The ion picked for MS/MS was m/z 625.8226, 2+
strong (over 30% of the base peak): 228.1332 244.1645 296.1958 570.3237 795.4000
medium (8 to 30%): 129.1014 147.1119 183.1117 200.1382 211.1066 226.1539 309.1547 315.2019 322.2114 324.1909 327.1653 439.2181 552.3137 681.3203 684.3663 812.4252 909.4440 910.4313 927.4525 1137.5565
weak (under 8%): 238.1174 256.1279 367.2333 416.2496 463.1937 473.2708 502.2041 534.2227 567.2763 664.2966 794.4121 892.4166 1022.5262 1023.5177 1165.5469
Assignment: no peptide assigned
Observed mass: 1249.631 Da

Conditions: Peptides were produced with trypsin as the protease. Peptides were fragmented with HCD and the spectra were recorded on Orbitrap Fusion Lumos.